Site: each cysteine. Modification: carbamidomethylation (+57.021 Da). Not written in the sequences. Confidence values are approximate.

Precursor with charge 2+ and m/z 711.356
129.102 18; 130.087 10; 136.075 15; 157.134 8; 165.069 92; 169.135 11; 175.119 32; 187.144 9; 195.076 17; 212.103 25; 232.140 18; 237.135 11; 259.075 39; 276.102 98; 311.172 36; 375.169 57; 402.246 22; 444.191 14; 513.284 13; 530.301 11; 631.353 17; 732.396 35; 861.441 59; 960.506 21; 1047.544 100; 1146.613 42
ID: M[Oxidation]QVSVETTQGLGR, probability 99%
Modified residues: oxidation on M1 | Calculated mass: 1420.6980 Da | Explained intensity: 77% | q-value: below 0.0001 | From protein: Trigger factor (tig, B4EU52) | Position in protein: 1-13 | Protein's organism: Proteus mirabilis
Ions assigned: y1 = 175.119, b2-CH4SO = 212.103, y2 = 232.140, b2-NH3 = 259.075, b2 = 276.102, b3-CH4SO = 311.172, b3 = 375.169, y4 = 402.246, b4-H2O = 444.191, y5-NH3 = 513.284, y5 = 530.301, y6 = 631.353, y7 = 732.396, y8 = 861.441, y9 = 960.506, y10 = 1047.544, y11 = 1146.613

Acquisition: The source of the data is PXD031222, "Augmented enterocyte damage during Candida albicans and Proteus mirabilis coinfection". Organisms in this study: Candida albicans and Proteus mirabilis HI4320. The digest was prepared with trypsin. MS used: Q Exactive HF.